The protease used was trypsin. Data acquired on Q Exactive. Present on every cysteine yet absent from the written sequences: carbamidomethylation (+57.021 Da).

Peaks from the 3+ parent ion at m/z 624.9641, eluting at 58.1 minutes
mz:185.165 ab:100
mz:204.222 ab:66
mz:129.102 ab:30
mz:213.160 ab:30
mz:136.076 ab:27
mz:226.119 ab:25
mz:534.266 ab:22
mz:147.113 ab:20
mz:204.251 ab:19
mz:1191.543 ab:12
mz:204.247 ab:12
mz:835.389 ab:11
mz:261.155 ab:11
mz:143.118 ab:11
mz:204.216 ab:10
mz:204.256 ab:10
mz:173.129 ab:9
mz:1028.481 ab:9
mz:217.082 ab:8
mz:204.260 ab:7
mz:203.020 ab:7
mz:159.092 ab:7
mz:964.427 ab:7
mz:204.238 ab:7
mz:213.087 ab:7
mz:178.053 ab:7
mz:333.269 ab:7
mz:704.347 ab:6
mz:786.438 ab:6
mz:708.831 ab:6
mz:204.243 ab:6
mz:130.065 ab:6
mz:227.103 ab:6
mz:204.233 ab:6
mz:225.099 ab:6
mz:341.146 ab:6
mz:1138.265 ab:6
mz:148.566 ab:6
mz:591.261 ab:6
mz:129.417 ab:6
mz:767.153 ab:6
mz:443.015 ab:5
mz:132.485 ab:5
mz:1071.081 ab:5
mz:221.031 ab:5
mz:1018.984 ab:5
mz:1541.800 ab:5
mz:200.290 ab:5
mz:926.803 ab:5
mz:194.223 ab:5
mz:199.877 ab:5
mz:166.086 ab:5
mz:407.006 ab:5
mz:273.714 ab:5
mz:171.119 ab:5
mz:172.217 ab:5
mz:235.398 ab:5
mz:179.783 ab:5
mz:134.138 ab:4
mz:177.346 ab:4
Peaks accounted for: 185.165 [a2], 129.102 [y1-H2O], 213.160 [b2], 136.076 [imm Y], 534.266 [y4], 147.113 [y1], 1191.543 [y9], 261.155 [y2], 1028.481 [y8], 159.092 [imm W], 708.831 [y11++], 341.146 [int(DPQ)]
Peptide call: LVEDPQYDEHISWNK (near certain, 99%)
Formula: C84H121N21O28; Precursor mass error: +0.8 ppm; Intensity explained: 42%; Bond coverage: 7 of 14; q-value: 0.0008; Measured neutral mass: 1871.870 Da